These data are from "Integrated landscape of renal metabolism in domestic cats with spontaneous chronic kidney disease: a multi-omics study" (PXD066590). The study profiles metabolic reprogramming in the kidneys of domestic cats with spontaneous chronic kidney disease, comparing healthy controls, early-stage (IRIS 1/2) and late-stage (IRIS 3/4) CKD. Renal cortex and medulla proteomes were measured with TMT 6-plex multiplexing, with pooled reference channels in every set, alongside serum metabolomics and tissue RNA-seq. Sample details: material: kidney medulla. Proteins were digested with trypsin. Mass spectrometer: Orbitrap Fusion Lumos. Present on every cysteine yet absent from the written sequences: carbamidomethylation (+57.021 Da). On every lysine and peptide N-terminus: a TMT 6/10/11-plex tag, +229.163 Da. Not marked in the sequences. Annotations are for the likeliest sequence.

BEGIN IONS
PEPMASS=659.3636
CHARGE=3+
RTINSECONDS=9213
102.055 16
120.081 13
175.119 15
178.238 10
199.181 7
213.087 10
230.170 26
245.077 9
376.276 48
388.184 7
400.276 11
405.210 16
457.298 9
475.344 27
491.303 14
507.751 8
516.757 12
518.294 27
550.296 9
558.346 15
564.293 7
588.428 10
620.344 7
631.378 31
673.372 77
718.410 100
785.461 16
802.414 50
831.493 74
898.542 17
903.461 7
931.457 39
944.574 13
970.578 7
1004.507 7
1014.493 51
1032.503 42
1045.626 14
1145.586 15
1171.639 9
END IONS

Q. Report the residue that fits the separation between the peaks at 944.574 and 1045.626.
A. The peaks are 101.052 apart, matching threonine (T) with residue mass 101.048.

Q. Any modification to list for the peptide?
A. No modification to report.

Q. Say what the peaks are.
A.
| m/z | ion |
|---|---|
| 175.119 | y1+ |
| 405.210 | y3+ |
| 518.294 | y4+ |
| 631.378 | y5+ |
| 718.410 | y6+ |
| 831.493 | y7+ |
| 944.574 | y8+ |
| 1045.626 | y9+ |
| 400.276 | b2+ |
| 457.298 | b3+ |
| 558.346 | b4+ |
| 673.372 | b5+ |
| 802.414 | b6+ |
| 931.457 | b7+ |
| 1032.503 | b8+ |
| 1145.586 | b9+ |
| 388.184 | y3-NH3+ |
| 1014.493 | b8-H2O+ |
| 903.461 | a7+ |
| 1004.507 | a8+ |
| 245.077 | int(DE) |
| 102.055 | imm. E |
| 230.170 | tag ion |

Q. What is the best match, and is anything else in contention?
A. GIGTDEETLISILTER (secure, 99%)

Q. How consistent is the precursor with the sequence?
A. Calculated m/z: 659.3632; error: +0.7 ppm.

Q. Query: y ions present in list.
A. y1, y3, y4, y5, y6, y7, y8 and y9.

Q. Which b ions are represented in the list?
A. b2, b3, b4, b5, b6, b7, b8 and b9.

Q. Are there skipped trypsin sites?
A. No site was missed.